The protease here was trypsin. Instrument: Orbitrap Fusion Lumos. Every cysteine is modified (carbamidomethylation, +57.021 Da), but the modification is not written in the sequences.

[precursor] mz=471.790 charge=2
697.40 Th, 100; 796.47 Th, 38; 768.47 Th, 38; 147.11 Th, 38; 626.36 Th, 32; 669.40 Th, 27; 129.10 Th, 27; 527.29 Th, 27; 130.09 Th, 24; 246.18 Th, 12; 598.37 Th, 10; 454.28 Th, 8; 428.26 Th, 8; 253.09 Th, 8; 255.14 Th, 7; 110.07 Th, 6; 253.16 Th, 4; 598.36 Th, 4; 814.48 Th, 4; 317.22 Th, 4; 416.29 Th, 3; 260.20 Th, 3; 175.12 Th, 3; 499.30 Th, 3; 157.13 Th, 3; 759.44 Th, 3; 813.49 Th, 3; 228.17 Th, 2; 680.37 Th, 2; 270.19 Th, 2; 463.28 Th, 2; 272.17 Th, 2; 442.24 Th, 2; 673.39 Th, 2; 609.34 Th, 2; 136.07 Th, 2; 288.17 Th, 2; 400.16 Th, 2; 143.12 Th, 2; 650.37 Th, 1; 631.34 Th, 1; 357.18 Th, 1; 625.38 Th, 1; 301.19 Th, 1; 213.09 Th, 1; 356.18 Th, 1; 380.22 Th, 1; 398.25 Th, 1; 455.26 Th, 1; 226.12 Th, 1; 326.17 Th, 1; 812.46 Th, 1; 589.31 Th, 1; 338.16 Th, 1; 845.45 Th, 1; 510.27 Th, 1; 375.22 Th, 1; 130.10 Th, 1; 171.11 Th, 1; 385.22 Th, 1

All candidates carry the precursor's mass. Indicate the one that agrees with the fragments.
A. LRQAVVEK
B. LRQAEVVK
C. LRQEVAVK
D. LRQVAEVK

C

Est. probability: 99%
Annotation: y1-H2O+ at 129.10; y1-NH3+ at 130.09; y1-H2O+ iso1 at 130.10; internal-VA-CO at 143.12; y1+ at 147.11; internal-VA at 171.11; y2-H2O+ at 228.17; y2+ at 246.18; b2-NH3+ at 253.16; b4-H2O++ at 255.14; b2+ at 270.19; y3+ at 317.22; internal-QEV at 357.18; b3+ at 398.25; y4+ at 416.29; p-NH3++ at 463.28; a4+ at 499.30; b4-NH3+ at 510.27; b4+ at 527.29; a5+ at 598.37; b5-NH3+ at 609.34; b5+ at 626.36; a6+ at 669.40; y6+ at 673.39; b6-NH3+ at 680.37; b6+ at 697.40; a7+ at 768.47; b7+ at 796.47; y7-NH3+ at 812.46